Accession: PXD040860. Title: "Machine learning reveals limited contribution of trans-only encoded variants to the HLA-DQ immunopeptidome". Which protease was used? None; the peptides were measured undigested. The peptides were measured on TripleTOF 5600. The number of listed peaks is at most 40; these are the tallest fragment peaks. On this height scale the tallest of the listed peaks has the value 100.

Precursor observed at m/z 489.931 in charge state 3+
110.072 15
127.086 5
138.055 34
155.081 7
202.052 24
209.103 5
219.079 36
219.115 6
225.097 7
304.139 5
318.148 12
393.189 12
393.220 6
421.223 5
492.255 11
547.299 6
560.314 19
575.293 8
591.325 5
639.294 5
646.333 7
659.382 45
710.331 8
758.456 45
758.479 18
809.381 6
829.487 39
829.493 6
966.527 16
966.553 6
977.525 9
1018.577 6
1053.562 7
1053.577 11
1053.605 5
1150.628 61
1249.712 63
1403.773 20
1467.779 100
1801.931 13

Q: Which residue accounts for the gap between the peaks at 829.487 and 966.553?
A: Here the gap is 137.066, a match for histidine (H) with its residue mass of 137.059.

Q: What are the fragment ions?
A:
- y6, 560.314
- y7, 659.382
- y8, 758.456
- y9, 829.487
- y10, 966.553
- y11, 1053.577
- y12, 1150.628
- y13, 1249.712
- b2, 219.079
- b3, 318.148
- b6, 639.294
- b7, 710.331
- b2-CH4SO, 155.081
- b6-CH4SO, 575.293
- b7-CH4SO, 646.333
- prec, 1467.779
- int. HA, 209.103
- int. SH, 225.097
- int. PSHA, 393.189
- int. PSHAV, 492.255
- int. PSHAVV, 591.325
- imm(H), 110.072

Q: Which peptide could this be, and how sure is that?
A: AM(ox)VPSHAVVARTVGG (0.99)

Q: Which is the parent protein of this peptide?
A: Serotransferrin (TF, Q29443, Bos taurus), residues 267 to 281.

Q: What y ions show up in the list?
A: y6, y7, y8, y9, y10, y11, y12 and y13.